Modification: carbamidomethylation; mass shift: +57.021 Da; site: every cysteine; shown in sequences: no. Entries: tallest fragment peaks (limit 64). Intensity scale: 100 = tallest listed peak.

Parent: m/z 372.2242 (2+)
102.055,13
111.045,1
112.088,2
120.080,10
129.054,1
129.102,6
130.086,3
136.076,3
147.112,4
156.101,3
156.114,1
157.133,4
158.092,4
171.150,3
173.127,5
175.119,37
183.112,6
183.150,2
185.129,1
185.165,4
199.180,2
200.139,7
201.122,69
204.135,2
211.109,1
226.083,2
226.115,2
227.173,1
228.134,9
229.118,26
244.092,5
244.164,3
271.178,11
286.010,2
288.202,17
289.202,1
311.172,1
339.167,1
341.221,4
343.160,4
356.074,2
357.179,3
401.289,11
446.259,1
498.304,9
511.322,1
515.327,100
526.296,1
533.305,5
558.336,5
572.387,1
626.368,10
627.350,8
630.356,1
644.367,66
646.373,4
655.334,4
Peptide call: LDGGLLR (prob. 0.45); alternatively LDGGIIR (prob. 0.45)
These differ only by I and L, which have the same mass.
Fragment annotation (top candidate):
* 175.119 = y1 +R
* 288.202 = y2 +L
* 401.289 = y3 +L
* 515.327 = y5 +GG
* 630.356 = y6 +D
* 229.118 = b2 +LD
* 343.160 = b4 +GG
* 158.092 = y1-NH3
* 271.178 = y2-NH3
* 498.304 = y5-NH3
* 211.109 = b2-H2O
* 201.122 = a2
* 199.180 = LL-CO internal
* 227.173 = LL internal
* 228.134 = GGL internal
* 341.221 = GGLL internal
* 112.088 = imm. R-NH3

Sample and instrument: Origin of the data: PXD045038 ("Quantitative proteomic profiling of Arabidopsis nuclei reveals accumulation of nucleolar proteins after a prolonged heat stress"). Species: Arabidopsis thaliana. Recorded for this sample: strain: Col-0; material: seedling nuclei; time: 15-day-old seedlings; medium: MS medium with 1% sucrose; extract: nuclear protein extract. Peptides were generated by digestion with trypsin. MS/MS acquired on Q Exactive Plus.